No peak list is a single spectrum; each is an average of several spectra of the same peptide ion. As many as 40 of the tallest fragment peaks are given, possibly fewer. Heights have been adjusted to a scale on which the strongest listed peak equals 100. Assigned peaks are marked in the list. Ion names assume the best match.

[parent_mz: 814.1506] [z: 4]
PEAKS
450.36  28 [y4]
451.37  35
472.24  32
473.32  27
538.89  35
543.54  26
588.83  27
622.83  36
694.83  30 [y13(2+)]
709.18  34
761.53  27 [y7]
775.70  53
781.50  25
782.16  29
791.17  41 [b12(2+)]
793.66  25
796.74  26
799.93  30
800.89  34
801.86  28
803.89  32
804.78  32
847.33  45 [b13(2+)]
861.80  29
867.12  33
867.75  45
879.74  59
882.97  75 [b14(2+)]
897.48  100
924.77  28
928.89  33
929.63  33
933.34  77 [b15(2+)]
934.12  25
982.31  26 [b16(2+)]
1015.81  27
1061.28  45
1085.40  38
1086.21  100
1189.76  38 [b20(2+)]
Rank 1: (+304.21)-GTMC(+57.02)AHTDMVTAIATPVDNSDVIVTSSR (0.90)
Calculated mass: 3252.5732 Da | Explained intensity: 25% | Order not shown by the fragments: G1-A12, V17-S20, V22-V24, T25-R28

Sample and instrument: The material is from Arabidopsis thaliana. Peptide fragmentation: CID. MS2 resolution: low (0.5 m/z tolerance).